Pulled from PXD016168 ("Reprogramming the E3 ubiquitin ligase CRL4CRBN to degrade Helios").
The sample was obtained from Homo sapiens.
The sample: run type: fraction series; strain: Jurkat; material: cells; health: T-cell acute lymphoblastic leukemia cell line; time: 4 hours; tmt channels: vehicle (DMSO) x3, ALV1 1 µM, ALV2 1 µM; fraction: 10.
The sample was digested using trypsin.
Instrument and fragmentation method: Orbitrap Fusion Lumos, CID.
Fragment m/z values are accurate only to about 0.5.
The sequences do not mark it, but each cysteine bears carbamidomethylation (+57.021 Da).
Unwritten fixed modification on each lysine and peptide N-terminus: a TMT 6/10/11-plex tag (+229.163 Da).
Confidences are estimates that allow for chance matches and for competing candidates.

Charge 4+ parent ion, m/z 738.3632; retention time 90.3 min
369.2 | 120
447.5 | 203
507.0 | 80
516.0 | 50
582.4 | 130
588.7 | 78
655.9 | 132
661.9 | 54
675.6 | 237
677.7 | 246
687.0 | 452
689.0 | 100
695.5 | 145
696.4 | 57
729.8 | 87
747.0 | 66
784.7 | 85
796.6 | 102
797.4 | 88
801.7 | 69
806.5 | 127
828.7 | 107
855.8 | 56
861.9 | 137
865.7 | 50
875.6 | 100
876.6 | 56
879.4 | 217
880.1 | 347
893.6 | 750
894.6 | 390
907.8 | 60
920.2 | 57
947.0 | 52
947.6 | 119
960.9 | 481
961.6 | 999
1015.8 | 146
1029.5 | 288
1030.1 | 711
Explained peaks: 369.2: y3 +PPR, 582.4: y5 +NV, 695.5: y6 +I, 796.6: y7 +T, 893.6: y8 +P, 447.5: y8++, 516.0: y9++ +H, 801.7: y13++, 907.8: y15++ +PD, 675.6: b9++, 879.4: b12++ +CTF, 960.9: b13++ +Y, 1029.5: b14++ +H, 687.0: b14+++, 828.7: b18+++, 875.6: y8-H2O, 661.9: y11-H2O++, 696.4: y6 isotope, 894.6: y8 isotope
Best hit: FNTQCTRPDCTFYHPTINVPPR (0.99)
Modified residues: only the fixed ones; Formula: C127[13C]4H197N36[15N]O37S2; Theoretical neutral mass: 2949.4217 Da; Precursor error: +0.7 ppm; Share of listed intensity explained: 51%; Backbone bonds with an ion: 10 of 21; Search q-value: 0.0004; Protein match: Zinc finger CCCH domain-containing protein 14 (ZC3H14, Q6PJT7); Residues: 703-724; Species: Homo sapiens; Neutral mass: 2949.424 Da; Order taken from the database: F1-R7, P8-D9, C10-F12, P20-R22